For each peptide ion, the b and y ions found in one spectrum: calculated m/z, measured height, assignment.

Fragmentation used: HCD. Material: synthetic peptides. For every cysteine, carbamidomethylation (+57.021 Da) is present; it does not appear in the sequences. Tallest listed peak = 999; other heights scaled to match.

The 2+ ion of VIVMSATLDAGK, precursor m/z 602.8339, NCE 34
147.113	70 "y(1)",
204.134	102 "y(2)",
213.160	999 "b(2)",
275.171	195 "y(3)",
312.228	209 "b(3)",
390.198	238 "y(4)",
503.282	134 "y(5)",
604.330	182 "y(6)",
675.367	167 "y(7)",
762.399	708 "y(8)",
893.440	640 "y(9)",
930.496	40 "b(9)",
992.508	814 "y(10)",
1105.592	35 "y(11)"

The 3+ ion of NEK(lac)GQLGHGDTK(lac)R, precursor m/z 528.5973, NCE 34
175.119	718 "y(1)",
244.093	136 "b(2)",
375.235	34 "y(2)",
393.199	337 "y(6) 2+",
421.709	234 "y(7) 2+",
444.209	145 "b(3)",
476.283	300 "y(3)",
478.251	305 "y(8) 2+",
497.241	208 "b(9) 2+",
542.281	79 "y(9) 2+",
570.791	999 "y(10) 2+",
591.310	155 "y(4)",
629.289	17 "b(5)",
648.331	809 "y(5)",
670.849	508 "y(11) 2+",
735.371	47 "y(12) 2+",
785.390	302 "y(6)",
842.411	782 "y(7)",
955.496	307 "y(8)",
1083.554	33 "y(9)",
1140.576	97 "y(10)"

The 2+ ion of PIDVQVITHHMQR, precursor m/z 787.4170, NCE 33
175.119	298 "y(1)",
211.144	151 "b(2)",
303.178	87 "y(2)",
326.171	999 "b(3)",
425.239	460 "b(4)",
434.218	110 "y(3)",
461.737	60 "y(7) 2+",
511.272	39 "y(8) 2+",
553.298	295 "b(5)",
571.277	311 "y(4)",
575.301	85 "y(9) 2+",
624.835	125 "y(10) 2+",
652.366	179 "b(6)",
682.349	159 "y(11) 2+",
708.336	337 "y(5)",
738.891	74 "y(12) 2+",
809.384	672 "y(6)",
922.468	752 "y(7)",
1021.536	759 "y(8)",
1149.595	802 "y(9)",
1248.663	187 "y(10)",
1363.690	470 "y(11)"

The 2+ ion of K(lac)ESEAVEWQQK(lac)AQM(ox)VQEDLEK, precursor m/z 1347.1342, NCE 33
147.113	283 "y(1)",
330.166	999 "b(2)",
417.198	473 "b(3)",
504.266	539 "y(4)",
617.278	724 "b(5)",
633.309	504 "y(5)",
744.354	439 "b(11) 2+",
761.368	695 "y(6)",
860.436	763 "y(7)",
1031.468	298 "b(8)",
1135.530	603 "y(9)",
1206.567	645 "y(10)"